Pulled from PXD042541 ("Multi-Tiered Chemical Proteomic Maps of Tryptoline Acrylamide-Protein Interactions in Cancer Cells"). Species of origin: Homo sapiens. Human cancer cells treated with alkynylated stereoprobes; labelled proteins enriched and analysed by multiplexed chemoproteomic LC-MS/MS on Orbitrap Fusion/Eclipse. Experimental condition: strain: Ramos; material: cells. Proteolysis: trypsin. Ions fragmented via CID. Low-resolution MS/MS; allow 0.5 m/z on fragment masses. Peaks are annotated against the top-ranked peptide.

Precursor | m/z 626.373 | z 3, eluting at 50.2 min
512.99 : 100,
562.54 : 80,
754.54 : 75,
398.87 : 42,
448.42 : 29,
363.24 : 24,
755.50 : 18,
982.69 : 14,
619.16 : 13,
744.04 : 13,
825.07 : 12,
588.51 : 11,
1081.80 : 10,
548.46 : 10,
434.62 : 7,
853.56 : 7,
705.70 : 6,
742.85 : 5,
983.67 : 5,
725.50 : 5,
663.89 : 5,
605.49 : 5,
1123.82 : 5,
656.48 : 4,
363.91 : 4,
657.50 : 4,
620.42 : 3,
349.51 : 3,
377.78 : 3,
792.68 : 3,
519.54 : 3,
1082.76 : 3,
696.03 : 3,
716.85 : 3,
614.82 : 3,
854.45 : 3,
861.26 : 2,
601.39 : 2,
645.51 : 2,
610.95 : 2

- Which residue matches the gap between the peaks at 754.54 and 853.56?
  The residue mass of valine (V) is 99.07, which matches the gap of 99.02.

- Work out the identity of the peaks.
  y7	754.54
y7^2+	377.78
y8 +V	853.56
y9 +E	982.69
y10 +V	1081.80
y12^2+ +HA	645.51
b3 +[TMTpro]-IVA	588.51
b4 +H	725.50
b4^2+	363.24
b5^2+ +A	398.87
b6^2+ +V	448.42
b7^2+ +E	512.99
b8 +V	1123.82
b8^2+	562.54
b9^2+ +P	610.95
b11^2+ +AV	696.03
y7 isotope	755.50
y8 isotope	854.45
y9 isotope	983.67
y10 isotope	1082.76

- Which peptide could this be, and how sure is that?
  [TMTpro]-IVAHAVEVPAVQSPR
Assignment confidence: very strong

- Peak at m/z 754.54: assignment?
  The peak at m/z 754.54 is y7: the last 7 residues (PAVQSPR), charge 1+.